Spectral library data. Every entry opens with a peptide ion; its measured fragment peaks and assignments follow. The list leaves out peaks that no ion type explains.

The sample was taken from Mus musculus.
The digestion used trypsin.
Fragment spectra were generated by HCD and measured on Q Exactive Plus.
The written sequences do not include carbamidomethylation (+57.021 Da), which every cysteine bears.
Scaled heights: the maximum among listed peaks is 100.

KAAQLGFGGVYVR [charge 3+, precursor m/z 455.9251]
854.449, int 5 "y8"
830.447, int 3 "b9"
797.434, int 8 "y7"
650.362, int 40 "y6"
593.339, int 15 "y5"
569.342, int 16 "b6"
552.314, int 4 "b6-NH3"
536.318, int 6 "y4"
437.252, int 31 "y3"
420.222, int 3 "y3-NH3"
399.236, int 13 "b4"
382.208, int 3 "b4-NH3"
274.187, int 10 "y2"
257.162, int 4 "y2-NH3"
205.097, int 4 "int GF"
177.103, int 6 "int GF-CO"
175.119, int 22 "y1"
136.076, int 45 "imm. Y"
120.081, int 100 "imm. F"
101.072, int 9 "imm. Q"
Posterior probability: 99%